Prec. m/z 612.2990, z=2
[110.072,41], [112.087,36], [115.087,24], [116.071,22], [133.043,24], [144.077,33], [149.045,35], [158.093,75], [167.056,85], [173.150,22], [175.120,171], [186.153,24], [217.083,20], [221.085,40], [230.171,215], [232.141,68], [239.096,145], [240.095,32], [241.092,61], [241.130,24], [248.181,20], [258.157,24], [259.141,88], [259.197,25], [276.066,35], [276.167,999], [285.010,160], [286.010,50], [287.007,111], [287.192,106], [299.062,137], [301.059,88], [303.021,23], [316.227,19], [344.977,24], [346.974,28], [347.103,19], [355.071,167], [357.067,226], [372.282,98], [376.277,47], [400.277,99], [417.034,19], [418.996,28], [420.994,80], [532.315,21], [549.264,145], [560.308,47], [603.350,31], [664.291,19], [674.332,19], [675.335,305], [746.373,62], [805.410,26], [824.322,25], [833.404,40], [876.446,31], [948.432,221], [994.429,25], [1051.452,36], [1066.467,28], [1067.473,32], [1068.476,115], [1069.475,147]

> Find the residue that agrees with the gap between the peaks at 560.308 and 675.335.
A residue mass of 115.027, that of asparagine (N) with deamidation, matches the observed gap of 115.027.

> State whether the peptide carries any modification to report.
Yes. On the peptide: a TMT 6/10/11-plex tag on the N-terminus, carbamidomethylation on C3 and deamidation on N4.

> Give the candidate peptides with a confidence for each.
[+229.1629]-GIC[+57.0215]N[+0.9840]ASDTR - 0.99

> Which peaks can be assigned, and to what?
112.09,imm. R-NH3
133.04,imm. C(cam)
158.09,y1-NH3
175.12,y1
217.08,internal-DT
230.17,cleaved tag
258.16,y2-H2O
259.14,y2-NH3
259.20,a1
276.07,internal-C[+57.0215]N[+0.9840]
276.17,y2
287.19,b1
347.10,internal-C[+57.0215]N[+0.9840]A
372.28,a2
400.28,b2
532.32,a3
549.26,y5
560.31,b3
664.29,y6
675.34,b4
746.37,b5
805.41,a6
824.32,y7
833.40,b6
948.43,b7

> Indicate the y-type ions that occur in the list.
y1, y2, y5, y6 and y7.

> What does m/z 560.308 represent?
The annotation at m/z 560.308 is b3, which stands for the first 3 residues (GIC), charge 1+.

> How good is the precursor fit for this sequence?
The expected m/z is 612.2980, making the error +1.6 ppm.

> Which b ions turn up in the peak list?
b1, b2, b3, b4, b5, b6 and b7.